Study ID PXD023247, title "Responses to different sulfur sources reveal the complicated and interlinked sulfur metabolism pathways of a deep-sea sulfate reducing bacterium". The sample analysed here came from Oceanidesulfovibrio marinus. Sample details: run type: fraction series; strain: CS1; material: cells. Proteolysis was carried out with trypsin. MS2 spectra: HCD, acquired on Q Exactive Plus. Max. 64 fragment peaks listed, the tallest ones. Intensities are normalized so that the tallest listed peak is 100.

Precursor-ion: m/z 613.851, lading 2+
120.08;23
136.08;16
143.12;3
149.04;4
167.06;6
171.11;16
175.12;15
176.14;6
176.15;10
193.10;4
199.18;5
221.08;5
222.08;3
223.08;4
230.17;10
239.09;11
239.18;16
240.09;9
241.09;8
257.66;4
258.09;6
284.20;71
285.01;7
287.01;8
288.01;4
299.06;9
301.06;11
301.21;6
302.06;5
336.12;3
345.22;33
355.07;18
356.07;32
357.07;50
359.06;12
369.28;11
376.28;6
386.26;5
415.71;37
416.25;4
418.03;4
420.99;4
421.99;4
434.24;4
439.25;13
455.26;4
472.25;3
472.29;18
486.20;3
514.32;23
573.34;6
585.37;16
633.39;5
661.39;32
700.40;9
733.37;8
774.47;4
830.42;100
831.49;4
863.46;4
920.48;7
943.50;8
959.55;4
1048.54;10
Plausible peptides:
  LGLLPC[+57.0215]LDGIR | 0.99
PTMs: carbamidomethylation on C6; Intensity explained: 38%; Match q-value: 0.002; Source protein: Phosphoribosylformylglycinamidine synthase subunit PurQ (E8L03_03400, A0ABX6NBR0); Location: 112-122; Stretches of unproven order: L1-G2, L7-D8, G9-I10
Peak annotations:
830.42 y7
284.20 b3
415.71 y7++
345.22 y3
171.11 b2
175.12 y1
733.37 y6
943.50 y8
573.34 y5
143.12 a2
486.20 PC[+57.0215]LD internal
472.25 y8++